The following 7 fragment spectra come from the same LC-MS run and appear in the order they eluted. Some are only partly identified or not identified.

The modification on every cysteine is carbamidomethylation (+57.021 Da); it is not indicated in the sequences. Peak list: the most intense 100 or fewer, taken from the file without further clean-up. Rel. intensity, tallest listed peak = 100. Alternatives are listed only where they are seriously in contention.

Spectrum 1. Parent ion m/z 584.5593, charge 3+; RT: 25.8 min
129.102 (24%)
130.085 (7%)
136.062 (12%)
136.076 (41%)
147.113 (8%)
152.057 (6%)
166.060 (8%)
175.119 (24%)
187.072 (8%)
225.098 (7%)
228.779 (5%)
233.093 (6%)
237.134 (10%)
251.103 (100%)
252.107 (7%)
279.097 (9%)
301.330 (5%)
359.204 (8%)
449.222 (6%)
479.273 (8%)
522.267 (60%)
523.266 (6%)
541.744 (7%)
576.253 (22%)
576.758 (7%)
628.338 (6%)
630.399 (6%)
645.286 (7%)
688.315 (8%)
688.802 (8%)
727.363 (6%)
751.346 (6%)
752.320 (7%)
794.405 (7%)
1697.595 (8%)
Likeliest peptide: DYSHS[+79.9663]SSRDDYPSR
Confidence: strong, 85%
Not ruled out: DYSHSS[+79.9663]SRDDYPSR - very weak, 5%
The peaks do not settle the modification site.
Fragment matches (top candidate): immonium Y (136.08), y1+ (175.12), int(SH) (225.10), a2+ (251.10), a2+ isotope (252.11), b2+ (279.10), y3+ (359.20), y4+ (522.27), y4+ isotope (523.27), y9++ (541.74), y10-H3PO4++ (576.25), y10-H3PO4++ isotope (576.76), y6+ (752.32)

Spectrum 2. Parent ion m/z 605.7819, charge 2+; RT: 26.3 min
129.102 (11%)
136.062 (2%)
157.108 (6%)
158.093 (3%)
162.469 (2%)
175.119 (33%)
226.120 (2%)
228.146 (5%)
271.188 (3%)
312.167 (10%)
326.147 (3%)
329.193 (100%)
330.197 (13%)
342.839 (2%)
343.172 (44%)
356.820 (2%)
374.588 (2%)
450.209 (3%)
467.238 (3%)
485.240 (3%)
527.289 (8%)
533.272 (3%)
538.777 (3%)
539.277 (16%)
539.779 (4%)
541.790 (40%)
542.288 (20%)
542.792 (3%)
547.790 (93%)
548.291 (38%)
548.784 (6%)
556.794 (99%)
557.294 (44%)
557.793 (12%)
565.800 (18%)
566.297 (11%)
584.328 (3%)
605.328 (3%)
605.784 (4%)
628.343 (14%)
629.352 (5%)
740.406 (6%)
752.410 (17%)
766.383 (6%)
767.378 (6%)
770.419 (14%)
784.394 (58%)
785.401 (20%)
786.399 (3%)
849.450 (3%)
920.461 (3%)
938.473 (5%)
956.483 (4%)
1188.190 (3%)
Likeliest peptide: RADALTSS[+79.9663]PGR
Confidence: strong, 95%
Protein's organism: Mus musculus
Fragment matches: y1-H2O+ (157.11), y1-NH3+ (158.09), y1+ (175.12), b2+ (228.15), y3-NH3+ (312.17), b3-NH3+ (326.15), y3+ (329.19), y3+ isotope (330.20), b3+ (343.17), b5+ (527.29), precursor-H3PO4++ (556.79), precursor-H3PO4++ isotope (557.29), precursor-H3PO4++ 2nd isotope (557.79), precursor++ (605.78), b6+ (628.34), b6+ isotope (629.35), y8-H3PO4+ (770.42), b8-H3PO4+ (784.39), b8-H3PO4+ isotope (785.40), b8-H3PO4+ 2nd isotope (786.40), b10-H3PO4+ (938.47), y10-H3PO4+ (956.48)

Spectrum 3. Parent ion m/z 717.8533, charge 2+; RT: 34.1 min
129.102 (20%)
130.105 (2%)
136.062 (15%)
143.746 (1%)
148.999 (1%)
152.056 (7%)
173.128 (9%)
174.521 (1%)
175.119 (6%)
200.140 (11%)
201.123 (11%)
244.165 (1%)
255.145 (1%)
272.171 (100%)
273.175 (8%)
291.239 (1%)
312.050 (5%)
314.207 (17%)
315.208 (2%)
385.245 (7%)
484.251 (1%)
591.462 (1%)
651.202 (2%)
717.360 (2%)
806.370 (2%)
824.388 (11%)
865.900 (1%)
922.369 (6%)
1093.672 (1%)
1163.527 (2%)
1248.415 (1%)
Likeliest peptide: SILAKPSSS[+79.9663]PDPR
Confidence: weak, 60%
Not ruled out: SILAKPS[+79.9663]SSPDPR - very weak, 20%; SILAKPSS[+79.9663]SPDPR - very weak, 20%
The peaks do not settle the modification site.
Protein's organism: Mus musculus
Fragment matches (top candidate): a2+ (173.13), y1+ (175.12), int(AK) (200.14), b2+ (201.12), y2-NH3+ (255.15), y2+ (272.17), y2+ isotope (273.18), b3+ (314.21), b3+ isotope (315.21), b4+ (385.25), y4+ (484.25), int(PSSS[+79.9663]PD) (651.20), y8-H3PO4+ (824.39), y8+ (922.37), b11+ (1163.53)

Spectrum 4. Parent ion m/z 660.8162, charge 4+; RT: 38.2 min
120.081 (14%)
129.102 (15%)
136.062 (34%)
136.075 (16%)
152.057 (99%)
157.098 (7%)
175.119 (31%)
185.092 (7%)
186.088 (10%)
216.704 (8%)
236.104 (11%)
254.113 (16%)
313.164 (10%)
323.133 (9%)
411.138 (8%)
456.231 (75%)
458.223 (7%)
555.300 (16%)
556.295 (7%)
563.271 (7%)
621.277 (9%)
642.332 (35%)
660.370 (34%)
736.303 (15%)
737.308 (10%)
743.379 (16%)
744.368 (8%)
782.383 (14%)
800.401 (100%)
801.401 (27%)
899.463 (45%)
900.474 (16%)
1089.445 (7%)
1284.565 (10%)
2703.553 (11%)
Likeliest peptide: SRS[+79.9663]PLDKDAYAPSSSVVGTSVGSHR
Confidence: moderate, 70%
Not ruled out: S[+79.9663]RSPLDKDAYAPSSSVVGTSVGSHR - very weak, 20%
The peaks do not settle the modification site.
Protein's organism: Mus musculus
Fragment matches (top candidate): int(VG-CO) (129.10), immonium Y (136.08), int(VG) (157.10), y1+ (175.12), int(PS) (185.09), b3-H3PO4+ (313.16), b3+ (411.14), y4+ (456.23), int(PSSSV) (458.22), y5+ (555.30), b5+ (621.28), y6+ (642.33), b6+ (736.30), b6+ isotope (737.31), y7+ (743.38), y8-H2O+ (782.38), y8+ (800.40), y8+ isotope (801.40), y9+ (899.46), y9+ isotope (900.47), b11+ (1284.57)

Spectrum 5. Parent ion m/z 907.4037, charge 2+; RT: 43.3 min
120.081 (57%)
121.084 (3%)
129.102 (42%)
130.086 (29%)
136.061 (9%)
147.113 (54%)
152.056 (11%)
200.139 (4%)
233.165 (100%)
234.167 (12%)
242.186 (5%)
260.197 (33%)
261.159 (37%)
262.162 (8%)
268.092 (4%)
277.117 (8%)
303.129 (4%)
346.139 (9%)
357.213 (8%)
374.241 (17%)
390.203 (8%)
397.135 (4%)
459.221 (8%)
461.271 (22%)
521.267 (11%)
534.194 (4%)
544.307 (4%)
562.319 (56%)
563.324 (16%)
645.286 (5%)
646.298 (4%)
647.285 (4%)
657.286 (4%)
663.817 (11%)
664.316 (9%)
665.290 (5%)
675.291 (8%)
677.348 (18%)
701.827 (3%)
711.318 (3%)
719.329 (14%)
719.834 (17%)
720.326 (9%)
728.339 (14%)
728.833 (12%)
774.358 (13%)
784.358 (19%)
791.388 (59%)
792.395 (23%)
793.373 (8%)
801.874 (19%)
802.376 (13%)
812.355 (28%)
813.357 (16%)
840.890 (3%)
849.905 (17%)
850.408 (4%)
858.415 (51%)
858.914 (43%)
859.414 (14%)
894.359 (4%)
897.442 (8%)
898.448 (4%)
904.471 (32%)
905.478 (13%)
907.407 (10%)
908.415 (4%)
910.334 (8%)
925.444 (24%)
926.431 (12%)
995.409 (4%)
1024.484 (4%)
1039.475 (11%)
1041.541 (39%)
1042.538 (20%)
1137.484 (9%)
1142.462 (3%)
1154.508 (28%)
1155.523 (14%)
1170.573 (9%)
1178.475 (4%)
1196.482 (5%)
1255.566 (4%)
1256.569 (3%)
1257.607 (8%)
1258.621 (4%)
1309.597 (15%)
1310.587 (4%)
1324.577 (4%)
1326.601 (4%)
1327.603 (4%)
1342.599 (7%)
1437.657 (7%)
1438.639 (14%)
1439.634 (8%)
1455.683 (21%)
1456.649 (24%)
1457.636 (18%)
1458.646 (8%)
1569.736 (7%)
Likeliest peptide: LFES[+79.9663]SEHINDTSNLK
Confidence: very strong, 99%
Protein's organism: Mus musculus
Fragment matches: immonium F (120.08), immonium F isotope (121.08), y1-H2O+ (129.10), y1-NH3+ (130.09), y1+ (147.11), a2+ (233.17), a2+ isotope (234.17), y2-H2O+ (242.19), y2+ (260.20), b2+ (261.16), b2+ isotope (262.16), int(FE) (277.12), int(TSN) (303.13), y3-NH3+ (357.21), y3+ (374.24), b3+ (390.20), b4-H3PO4+ (459.22), y4+ (461.27), y9++ (521.27), y5-H2O+ (544.31), y5+ (562.32), y5+ isotope (563.32), y12-H3PO4++ (663.82), y12-H3PO4++ isotope (664.32), y6+ (677.35), y13-H3PO4++ (728.34), y7-NH3+ (774.36), y7+ (791.39), y7+ isotope (792.40), y14-H3PO4++ (801.87), y14-H3PO4++ isotope (802.38), b7-H3PO4+ (812.36), b7-H3PO4+ isotope (813.36), precursor-H3PO4++ (858.42), precursor-H3PO4++ isotope (858.91), precursor-H3PO4++ 2nd isotope (859.41), y8+ (904.47), y8+ isotope (905.48), precursor++ (907.41), b7+ (910.33), b8-H3PO4+ (925.44), b9-H3PO4+ (1039.48), y9+ (1041.54), y9+ isotope (1042.54), b10-H3PO4+ (1154.51), y10+ (1170.57), b11-H3PO4+ (1255.57), b11-H3PO4+ isotope (1256.57), y11+ (1257.61), y11+ isotope (1258.62), b12-H3PO4+ (1342.60), y13-H3PO4+ (1455.68)

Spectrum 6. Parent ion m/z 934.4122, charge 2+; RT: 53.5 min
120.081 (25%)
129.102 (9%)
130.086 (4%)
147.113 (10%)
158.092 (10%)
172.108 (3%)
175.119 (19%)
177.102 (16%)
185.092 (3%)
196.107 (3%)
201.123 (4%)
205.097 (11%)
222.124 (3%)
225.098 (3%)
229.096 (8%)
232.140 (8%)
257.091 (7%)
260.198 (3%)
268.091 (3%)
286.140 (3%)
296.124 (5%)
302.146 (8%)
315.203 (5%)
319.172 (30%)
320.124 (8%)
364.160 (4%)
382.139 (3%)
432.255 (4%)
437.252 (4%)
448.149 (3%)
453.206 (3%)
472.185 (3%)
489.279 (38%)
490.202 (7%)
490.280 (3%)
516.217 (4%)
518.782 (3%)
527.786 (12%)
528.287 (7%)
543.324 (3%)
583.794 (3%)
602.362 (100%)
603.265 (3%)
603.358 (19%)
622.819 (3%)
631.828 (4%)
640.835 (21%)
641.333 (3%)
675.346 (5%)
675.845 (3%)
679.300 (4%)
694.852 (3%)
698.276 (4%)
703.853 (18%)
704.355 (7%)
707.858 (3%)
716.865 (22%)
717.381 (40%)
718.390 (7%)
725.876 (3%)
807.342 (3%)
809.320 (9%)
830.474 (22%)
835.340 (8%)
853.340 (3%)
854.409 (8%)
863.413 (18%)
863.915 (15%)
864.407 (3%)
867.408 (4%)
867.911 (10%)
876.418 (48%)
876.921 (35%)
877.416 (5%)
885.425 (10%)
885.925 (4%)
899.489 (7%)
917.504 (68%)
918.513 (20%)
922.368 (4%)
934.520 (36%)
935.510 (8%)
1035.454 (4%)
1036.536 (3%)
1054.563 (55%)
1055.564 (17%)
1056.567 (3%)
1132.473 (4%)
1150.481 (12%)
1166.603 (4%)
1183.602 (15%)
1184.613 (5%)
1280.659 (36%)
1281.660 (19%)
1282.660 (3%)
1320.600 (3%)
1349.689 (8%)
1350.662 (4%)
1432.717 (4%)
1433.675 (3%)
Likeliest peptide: GFDTS[+79.9663]PEHSLDLGISGR
Confidence: strong, 95%
Protein's organism: Mus musculus
Fragment matches: immonium F (120.08), y1-NH3+ (158.09), y1+ (175.12), a2+ (177.10), int(SL) (201.12), b2+ (205.10), int(HS) (225.10), y2+ (232.14), int(DLG) (286.14), y3-NH3+ (302.15), y3+ (319.17), b3+ (320.12), int(PEH) (364.16), y4+ (432.26), int(HSLD) (453.21), y5+ (489.28), y5+ isotope (490.28), y10-H2O++ (518.78), y10++ (527.79), y10++ isotope (528.29), y11-NH3++ (583.79), y6+ (602.36), y12-H2O++ (631.83), y12++ (640.84), y12++ isotope (641.33), y13-H3PO4++ (675.35), y13-H3PO4++ isotope (675.85), int(PEHSLD) (679.30), y8+ (830.47), b8-H3PO4+ (853.34), precursor-H3PO4++ (885.43), precursor-H3PO4++ isotope (885.93), y9-H2O+ (899.49), y9+ (917.50), y9+ isotope (918.51), y10+ (1054.56), y10+ isotope (1055.56), y10+ 2nd isotope (1056.57), y11+ (1183.60), y11+ isotope (1184.61), y12+ (1280.66), y12+ isotope (1281.66), y12+ 2nd isotope (1282.66), y13-H3PO4+ (1349.69)

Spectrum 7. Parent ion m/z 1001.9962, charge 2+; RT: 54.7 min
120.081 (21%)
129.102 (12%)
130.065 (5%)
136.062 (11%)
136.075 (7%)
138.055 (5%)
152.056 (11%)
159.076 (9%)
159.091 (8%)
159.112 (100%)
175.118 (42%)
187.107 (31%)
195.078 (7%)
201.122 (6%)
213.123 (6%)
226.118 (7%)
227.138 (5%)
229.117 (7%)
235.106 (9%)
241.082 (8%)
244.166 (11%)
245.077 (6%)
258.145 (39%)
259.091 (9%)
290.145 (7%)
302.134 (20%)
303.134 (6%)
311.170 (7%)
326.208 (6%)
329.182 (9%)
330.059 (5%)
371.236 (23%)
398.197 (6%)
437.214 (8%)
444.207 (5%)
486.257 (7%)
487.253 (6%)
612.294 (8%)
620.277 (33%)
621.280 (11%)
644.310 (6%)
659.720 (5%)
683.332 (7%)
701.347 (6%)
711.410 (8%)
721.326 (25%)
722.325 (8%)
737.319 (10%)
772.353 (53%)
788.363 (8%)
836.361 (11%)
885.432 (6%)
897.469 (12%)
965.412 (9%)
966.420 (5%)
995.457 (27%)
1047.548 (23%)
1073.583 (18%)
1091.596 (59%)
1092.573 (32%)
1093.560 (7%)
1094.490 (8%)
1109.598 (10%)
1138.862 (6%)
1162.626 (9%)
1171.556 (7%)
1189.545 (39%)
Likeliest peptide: SAVLDSGLAPPGEAVTS[+79.9663]PVR
Confidence: moderate, 80%
Not ruled out: SAVLDSGLAPPGEAVT[+79.9663]SPVR - very weak, 10%
The peaks do not settle the modification site.
Protein's organism: Mus musculus
Fragment matches (top candidate): b2+ (159.08), y1+ (175.12), b3+ (258.15), int(SGLA) (329.18), y3+ (371.24), b5+ (486.26), b7-H2O+ (612.29), y7-H3PO4+ (711.41), y6-NH3+ (721.33), y6-NH3+ isotope (722.33), y9-H3PO4+ (897.47), y9+ (995.46), b12-H2O+ (1047.55), y11-H3PO4+ (1091.60), y12-H3PO4+ (1162.63), y11-H2O+ (1171.56), y11+ (1189.55)

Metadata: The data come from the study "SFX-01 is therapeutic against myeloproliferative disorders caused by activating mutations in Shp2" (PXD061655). Sample origin: Mus musculus. CD11b+ bone marrow cells lysed in 8 M urea with phosphatase inhibitors; 110 µg protein trypsin-digested; desalting and TiO2 phosphopeptide enrichment on AssayMAP Bravo; nanoLC (60 min gradient) on Q Exactive Plus, data-dependent top15. Recorded for this sample: material: CD11b+ myeloid bone marrow cells; genotype: Ptpn11 D61G heterozygous; time: 2 h; medium: serum-free medium; extract: TiO2-enriched phosphopeptides. Enzyme: trypsin.